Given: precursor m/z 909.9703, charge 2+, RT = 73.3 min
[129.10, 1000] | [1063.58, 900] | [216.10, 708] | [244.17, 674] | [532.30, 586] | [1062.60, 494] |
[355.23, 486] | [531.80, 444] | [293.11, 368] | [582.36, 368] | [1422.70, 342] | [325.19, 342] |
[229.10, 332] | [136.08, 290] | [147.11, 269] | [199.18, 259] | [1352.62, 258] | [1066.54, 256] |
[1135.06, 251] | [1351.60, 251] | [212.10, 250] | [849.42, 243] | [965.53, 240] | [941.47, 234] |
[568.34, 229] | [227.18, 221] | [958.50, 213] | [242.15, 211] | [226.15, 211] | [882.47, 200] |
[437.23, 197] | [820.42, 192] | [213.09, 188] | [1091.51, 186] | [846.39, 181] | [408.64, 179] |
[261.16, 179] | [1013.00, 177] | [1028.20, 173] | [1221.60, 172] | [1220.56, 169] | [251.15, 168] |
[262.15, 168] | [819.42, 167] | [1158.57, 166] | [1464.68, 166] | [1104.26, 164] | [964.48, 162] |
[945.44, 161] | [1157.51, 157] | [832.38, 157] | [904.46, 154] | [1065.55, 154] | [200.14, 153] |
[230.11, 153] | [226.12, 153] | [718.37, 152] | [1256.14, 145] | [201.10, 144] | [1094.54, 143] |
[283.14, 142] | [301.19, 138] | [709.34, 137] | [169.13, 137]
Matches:
- LIQLMEEIMAEKENK (0.99)
PTMs: none | Share of listed intensity explained: 23% | Backbone bonds with an ion: 8 of 14 | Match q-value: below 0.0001
Identified fragments:
y1-18: 129.10
y1: 147.11
a2: 199.18
b2: 227.18
y2: 261.16
b3: 355.23
y6: 718.37
y7-17: 832.38
y7: 849.42
y10: 1220.56
y11: 1351.60
y11 isotope: 1352.62
y12: 1464.68

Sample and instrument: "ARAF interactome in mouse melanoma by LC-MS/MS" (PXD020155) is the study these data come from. Sample origin: Mus musculus. Conditions of this sample: strain: NRAS-mutated mouse melanoma cells; material: cultured melanoma cells; medium: HAM F-12 with 10% fetal bovine serum; extract: anti-ARAF immunoprecipitation, on-bead tryptic digest. The digestion used trypsin. Acquisition: HCD on Q Exactive HF-X.